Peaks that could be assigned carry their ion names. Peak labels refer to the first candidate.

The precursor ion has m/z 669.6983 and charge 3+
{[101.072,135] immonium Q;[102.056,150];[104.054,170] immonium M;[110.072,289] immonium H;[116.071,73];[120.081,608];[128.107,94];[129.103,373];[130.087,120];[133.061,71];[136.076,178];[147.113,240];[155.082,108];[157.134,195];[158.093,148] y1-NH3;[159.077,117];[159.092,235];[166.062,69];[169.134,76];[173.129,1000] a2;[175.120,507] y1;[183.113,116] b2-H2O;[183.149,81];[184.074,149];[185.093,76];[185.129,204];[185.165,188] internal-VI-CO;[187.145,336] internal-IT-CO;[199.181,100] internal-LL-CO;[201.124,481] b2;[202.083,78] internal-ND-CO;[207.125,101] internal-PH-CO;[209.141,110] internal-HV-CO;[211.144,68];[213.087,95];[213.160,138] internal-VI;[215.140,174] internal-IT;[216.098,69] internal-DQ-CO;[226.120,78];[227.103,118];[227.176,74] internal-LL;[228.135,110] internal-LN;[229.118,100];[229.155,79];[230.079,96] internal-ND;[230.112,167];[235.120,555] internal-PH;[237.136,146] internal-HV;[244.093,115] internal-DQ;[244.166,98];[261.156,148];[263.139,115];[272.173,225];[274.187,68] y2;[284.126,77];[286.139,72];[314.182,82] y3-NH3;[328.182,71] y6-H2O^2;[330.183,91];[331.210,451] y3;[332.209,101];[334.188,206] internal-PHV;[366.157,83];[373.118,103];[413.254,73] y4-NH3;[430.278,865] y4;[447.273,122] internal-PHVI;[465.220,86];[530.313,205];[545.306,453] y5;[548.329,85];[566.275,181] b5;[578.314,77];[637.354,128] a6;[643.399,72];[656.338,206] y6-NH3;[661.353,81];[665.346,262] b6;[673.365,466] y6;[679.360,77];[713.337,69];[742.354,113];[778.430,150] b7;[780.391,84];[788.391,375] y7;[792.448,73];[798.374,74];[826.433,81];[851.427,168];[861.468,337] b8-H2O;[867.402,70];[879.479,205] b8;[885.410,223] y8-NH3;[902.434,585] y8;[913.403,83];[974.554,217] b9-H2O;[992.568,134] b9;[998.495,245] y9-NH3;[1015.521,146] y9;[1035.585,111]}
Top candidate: SIMPHVITLLNDQDVGVR (0.99)
Formula: C87H147N25O27S
Monoisotopic mass: 2006.0619 Da
Backbone bonds with an ion: 14 of 17
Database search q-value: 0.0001
Protein match: Karyopherin Kap123 (NCU05650, Q7S610)
Residues: 384-401
Protein's organism: Neurospora crassa

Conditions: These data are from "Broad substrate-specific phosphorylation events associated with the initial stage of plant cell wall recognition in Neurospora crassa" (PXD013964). Organism of origin: Neurospora crassa. Sample details: strain: FGSC 2489; genotype: wild type; medium: Vogel's salts, pre-grown on 2% sucrose; treatment: cellobiose; dose: 0.5%; time: 2 minute. Protease used: trypsin. Spectrometer: Q Exactive.